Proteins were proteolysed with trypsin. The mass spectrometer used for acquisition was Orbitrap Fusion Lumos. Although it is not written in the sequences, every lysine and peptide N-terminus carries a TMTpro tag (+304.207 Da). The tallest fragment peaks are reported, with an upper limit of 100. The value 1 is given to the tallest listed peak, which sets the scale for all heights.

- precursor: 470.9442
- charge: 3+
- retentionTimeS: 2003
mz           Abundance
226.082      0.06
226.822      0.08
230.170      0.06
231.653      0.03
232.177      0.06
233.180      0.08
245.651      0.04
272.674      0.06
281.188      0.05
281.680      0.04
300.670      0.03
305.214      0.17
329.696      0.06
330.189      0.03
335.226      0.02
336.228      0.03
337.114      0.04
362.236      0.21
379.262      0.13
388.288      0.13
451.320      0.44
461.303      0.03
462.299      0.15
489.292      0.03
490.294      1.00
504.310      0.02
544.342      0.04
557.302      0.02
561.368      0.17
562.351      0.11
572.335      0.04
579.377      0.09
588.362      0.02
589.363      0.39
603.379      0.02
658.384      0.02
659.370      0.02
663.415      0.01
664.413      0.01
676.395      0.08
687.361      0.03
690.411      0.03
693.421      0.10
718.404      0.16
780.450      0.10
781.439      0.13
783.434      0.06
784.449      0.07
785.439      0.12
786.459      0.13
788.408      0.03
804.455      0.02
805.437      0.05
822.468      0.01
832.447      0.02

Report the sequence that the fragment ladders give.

The precursor's neutral mass is 1409.811 Da, given m/z 470.9442 and charge 3+.

Stepping through the y ions from the C-terminus, beginning from water plus a proton (19.018):
y1 451.320: +432.302 = K(+304.21)
y2 579.377: +128.057 = Q
y3 693.421: +114.044 = N
y4 822.468: +129.047 = E
Spacing between the final y ion and MH+: 588.35 = a gap that fits F + H, or Q + R, after taking off the terminal +304.21 (order open)

Reading from the N-terminal end, the b series starts at a proton (1.007):
b1 362.236: +361.229 = G with the terminal +304.21
b2 490.294: +128.058 = Q
b3 589.363: +99.069 = V
b4 718.404: +129.041 = E
b5 832.447: +114.043 = N
Difference between MH+ less water and the last b ion: 560.36 = a gap that fits K(+304.21) + Q (order open)

The peptide GQVENQK is the match, with a theoretical mass of 1409.812 Da.

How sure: almost certain
Identified fragments:
- y2-NH3^2, 281.680
- tag ion, 305.214
- b1, 362.236
- y1, 451.320
- a2, 462.299
- b2, 490.294
- a3, 561.368
- y2-NH3, 562.351
- b3-NH3, 572.335
- y2, 579.377
- b3, 589.363
- y3-NH3, 676.395
- a4, 690.411
- y3, 693.421
- b4, 718.404
- y4-H2O, 804.455
- y4-NH3, 805.437
- y4, 822.468
- b5, 832.447